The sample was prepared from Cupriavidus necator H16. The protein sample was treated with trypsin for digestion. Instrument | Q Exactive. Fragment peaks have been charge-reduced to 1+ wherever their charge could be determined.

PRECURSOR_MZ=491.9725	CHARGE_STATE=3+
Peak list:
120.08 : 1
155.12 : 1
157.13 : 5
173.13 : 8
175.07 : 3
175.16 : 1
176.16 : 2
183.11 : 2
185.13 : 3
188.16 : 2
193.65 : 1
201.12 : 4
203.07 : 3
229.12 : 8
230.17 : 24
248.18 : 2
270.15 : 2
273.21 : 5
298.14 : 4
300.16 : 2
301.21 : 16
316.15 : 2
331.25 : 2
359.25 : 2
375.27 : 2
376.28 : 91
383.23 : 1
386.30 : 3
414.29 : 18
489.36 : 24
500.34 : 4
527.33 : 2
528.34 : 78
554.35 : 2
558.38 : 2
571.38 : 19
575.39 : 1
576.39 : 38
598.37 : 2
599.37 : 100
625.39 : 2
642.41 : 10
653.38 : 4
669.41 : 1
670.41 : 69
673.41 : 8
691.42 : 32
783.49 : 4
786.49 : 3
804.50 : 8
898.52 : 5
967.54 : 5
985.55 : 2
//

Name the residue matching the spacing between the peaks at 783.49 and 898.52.
That is a gap of 115.03, so it matches aspartate (D) (residue mass 115.03).

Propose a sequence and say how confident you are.
(+229.16)-ALNAALDSIK(+229.16) (prob. 0.99)

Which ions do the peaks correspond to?
int(AL-CO) = 157.13, int(SI-CO) = 173.13, int(DS-CO) = 175.07, int(SI-H2O) = 183.11, int(AL) = 185.13, int(SI) = 201.12, int(DS) = 203.07, int(LD) = 229.12, tag ion = 230.17, a1+ = 273.21, int(LDS-H2O) = 298.14, int(ALD) = 300.16, b1+ = 301.21, int(LDS) = 316.15, y1-NH3+ = 359.25, y1+ = 376.28, a2+ = 386.30, b2+ = 414.29, y2+ = 489.36, a3+ = 500.34, b3+ = 528.34, y3-H2O+ = 558.38, a4+ = 571.38, y3+ = 576.39, b4+ = 599.37, a5+ = 642.41, b5-NH3+ = 653.38, b5+ = 670.41, y4-H2O+ = 673.41, y4+ = 691.42, b6+ = 783.49, y5-H2O+ = 786.49, y5+ = 804.50, b7+ = 898.52, b8-H2O+ = 967.54, b8+ = 985.55